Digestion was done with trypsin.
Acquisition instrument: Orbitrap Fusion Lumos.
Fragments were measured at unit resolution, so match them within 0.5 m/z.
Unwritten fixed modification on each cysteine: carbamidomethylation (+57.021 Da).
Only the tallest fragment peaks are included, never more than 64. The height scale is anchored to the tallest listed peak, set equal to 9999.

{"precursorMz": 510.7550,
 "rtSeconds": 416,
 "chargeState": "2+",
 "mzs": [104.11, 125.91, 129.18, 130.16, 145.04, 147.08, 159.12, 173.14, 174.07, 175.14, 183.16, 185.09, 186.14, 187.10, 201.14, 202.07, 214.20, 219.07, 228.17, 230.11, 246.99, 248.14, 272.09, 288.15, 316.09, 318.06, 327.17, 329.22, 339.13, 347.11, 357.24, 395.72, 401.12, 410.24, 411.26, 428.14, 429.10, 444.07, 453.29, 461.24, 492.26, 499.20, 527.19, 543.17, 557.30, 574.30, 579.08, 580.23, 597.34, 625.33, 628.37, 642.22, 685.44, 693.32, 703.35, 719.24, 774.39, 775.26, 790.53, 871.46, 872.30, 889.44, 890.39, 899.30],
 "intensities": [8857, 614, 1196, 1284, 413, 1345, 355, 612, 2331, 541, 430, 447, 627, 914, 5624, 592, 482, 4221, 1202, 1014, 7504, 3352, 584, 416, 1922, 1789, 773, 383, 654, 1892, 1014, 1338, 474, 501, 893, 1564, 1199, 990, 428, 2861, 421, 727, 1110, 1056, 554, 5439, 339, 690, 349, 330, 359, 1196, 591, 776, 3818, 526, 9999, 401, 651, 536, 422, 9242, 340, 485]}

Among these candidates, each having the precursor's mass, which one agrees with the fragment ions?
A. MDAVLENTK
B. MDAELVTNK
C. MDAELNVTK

C. The counts of b and y ions that match are 7 for A, 9 for B and 11 for C.

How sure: 0.99
Ions assigned:
mz,ion
147.08,y1
219.07,a2
230.11,y2-H2O
246.99,b2
248.14,y2
318.06,b3
329.22,y3-H2O
347.11,y3
461.24,y4
557.30,y5-NH3
574.30,y5
703.35,y6
774.39,y7
775.26,y7 M+1
871.46,y8-H2O
889.44,y8
890.39,y8 M+1